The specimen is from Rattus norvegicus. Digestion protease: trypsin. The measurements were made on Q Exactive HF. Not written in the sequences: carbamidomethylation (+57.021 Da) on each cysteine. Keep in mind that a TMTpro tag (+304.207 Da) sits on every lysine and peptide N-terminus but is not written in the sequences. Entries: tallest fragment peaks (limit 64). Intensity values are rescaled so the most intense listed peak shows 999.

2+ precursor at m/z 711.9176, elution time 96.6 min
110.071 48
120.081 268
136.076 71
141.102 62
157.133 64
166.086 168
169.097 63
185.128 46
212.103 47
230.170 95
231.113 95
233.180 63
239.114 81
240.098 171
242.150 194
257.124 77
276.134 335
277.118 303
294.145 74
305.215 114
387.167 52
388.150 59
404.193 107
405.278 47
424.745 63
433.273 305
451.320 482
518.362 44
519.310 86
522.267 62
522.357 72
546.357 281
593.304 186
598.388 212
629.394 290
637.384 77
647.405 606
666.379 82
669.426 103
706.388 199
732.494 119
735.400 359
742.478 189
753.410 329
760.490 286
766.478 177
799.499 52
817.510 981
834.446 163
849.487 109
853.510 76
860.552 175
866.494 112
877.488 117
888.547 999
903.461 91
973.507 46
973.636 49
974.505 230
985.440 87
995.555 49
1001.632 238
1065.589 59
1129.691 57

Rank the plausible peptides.
QLTLGALQQF [99%]

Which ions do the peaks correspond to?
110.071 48 ?
120.081 268 imm(F)
136.076 71 ?
141.102 62 ?
157.133 64 int AL-CO
166.086 168 y1
169.097 63 ?
185.128 46 int AL
212.103 47 ?
230.170 95 ?
231.113 95 ?
233.180 63 ?
239.114 81 ?
240.098 171 ?
242.150 194 int LQ
257.124 77 int QQ
276.134 335 y2-H2O
277.118 303 y2-NH3
294.145 74 y2
305.215 114 tag ion
387.167 52 ?
388.150 59 ?
404.193 107 y3-H2O
405.278 47 a1
424.745 63 ?
433.273 305 b1
451.320 482 ?
518.362 44 a2
519.310 86 ?
522.267 62 ?
522.357 72 ?
546.357 281 b2
593.304 186 ?
598.388 212 ?
629.394 290 b3-H2O
637.384 77 ?
647.405 606 b3
666.379 82 ?
669.426 103 ?
706.388 199 ?
732.494 119 a4
735.400 359 ?
742.478 189 b4-H2O
753.410 329 ?
760.490 286 b4
766.478 177 ?
799.499 52 b5-H2O
817.510 981 b5
834.446 163 ?
849.487 109 ?
853.510 76 ?
860.552 175 a6
866.494 112 ?
877.488 117 ?
888.547 999 b6
903.461 91 ?
973.507 46 ?
973.636 49 a7
974.505 230 ?
985.440 87 ?
995.555 49 ?
1001.632 238 b7
1065.589 59 ?
1129.691 57 b8

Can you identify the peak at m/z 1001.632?
Ion b7 is the peak at m/z 1001.632: the first 7 residues (QLTLGAL), charge 1+.

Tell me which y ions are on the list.
y1 and y2.

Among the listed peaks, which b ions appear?
b1, b2, b3, b4, b5, b6, b7 and b8.